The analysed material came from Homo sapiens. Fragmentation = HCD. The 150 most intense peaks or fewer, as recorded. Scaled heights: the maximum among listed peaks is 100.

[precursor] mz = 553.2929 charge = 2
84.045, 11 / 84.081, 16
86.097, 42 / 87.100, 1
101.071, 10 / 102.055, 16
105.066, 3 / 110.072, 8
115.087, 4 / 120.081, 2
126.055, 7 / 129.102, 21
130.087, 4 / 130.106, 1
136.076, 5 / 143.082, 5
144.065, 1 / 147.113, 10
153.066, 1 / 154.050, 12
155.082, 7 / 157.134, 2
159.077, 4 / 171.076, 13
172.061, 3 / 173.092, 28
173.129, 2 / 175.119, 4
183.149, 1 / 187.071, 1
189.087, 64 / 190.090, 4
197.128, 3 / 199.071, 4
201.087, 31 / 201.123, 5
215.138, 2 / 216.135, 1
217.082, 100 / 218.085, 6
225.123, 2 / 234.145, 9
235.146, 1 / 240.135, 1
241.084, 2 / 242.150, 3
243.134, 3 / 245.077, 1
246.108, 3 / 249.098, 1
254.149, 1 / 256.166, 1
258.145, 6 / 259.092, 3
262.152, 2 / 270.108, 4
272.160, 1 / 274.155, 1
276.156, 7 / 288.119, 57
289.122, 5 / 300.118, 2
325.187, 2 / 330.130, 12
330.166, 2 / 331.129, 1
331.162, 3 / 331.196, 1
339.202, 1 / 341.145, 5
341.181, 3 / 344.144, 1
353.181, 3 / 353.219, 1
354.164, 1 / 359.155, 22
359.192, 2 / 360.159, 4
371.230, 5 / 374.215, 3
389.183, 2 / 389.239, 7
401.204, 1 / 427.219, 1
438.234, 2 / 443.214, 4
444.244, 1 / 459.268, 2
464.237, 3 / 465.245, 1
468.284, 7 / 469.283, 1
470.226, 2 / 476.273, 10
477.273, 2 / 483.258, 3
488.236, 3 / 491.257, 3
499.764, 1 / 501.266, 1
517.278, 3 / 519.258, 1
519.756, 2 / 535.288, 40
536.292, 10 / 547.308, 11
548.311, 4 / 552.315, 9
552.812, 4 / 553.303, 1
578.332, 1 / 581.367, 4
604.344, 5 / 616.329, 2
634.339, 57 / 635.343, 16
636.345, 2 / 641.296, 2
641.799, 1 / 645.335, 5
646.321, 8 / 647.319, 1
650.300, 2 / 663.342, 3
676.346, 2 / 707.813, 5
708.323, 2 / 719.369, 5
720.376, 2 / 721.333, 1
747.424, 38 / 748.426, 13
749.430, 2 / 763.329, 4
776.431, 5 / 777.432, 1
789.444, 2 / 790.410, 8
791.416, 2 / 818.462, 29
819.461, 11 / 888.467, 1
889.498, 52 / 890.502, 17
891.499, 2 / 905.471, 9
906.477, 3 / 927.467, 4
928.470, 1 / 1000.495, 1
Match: SEAAISASLEK (confidence 99%)
Mods: none | Mass error: +4.5 ppm | Matched intensity: 70% | Bonds covered: 9 of 10 | Protein: Fatty acid CoA ligase Acsl3 (ACSL3, O95573) | Position in protein: 663-673 | Species: Homo sapiens | Measured neutral mass: 1104.571 Da | Residues the ladder does not order: S1-E2
Identified fragments:
y1	147.113
y2	276.156
y3	389.239
y4	476.273
y5	547.308
y5^2	274.155
y6	634.339
y7	747.424
y7^2	374.215
y8	818.462
y9	889.498
b2	217.082
b3	288.119
b4	359.155
y1-H2O	129.102
y1-NH3	130.087
y2-H2O	258.145
y3-H2O	371.230
y6-H2O	616.329
y10-NH3^2	501.266
b2-H2O	199.071
b3-H2O	270.108
b4-H2O	341.145
a2	189.087
a4	331.162
internal AA-CO	115.087
internal AA	143.082
internal SA	159.077
internal EA-CO	173.092
internal IS-CO	173.129
internal EA	201.087
internal IS	201.123
internal LE-CO	215.138
internal LE-H2O	225.123
internal LE	243.134
internal SAS	246.108
internal AIS-H2O	254.149
internal AAI	256.166
internal AIS	272.160
internal SLE	330.166
internal ISAS	359.192
internal ASLE	401.204
imm. E-H2O	84.045
imm. K-NH3	84.081
imm. L/I	86.097
imm. E	102.055
imm. L/I M+1	87.100
y1-H2O M+1	130.106
a2 M+1	190.090
b2 M+1	218.085
b3 M+1	289.122
b4 M+1	360.159
y4 M+1	477.273
y5 M+1	548.311
y6 M+1	635.343
y6 M+2	636.345
y7 M+1	748.426
y7 M+2	749.430
y8 M+1	819.461
y9 M+1	890.502
y9 M+2	891.499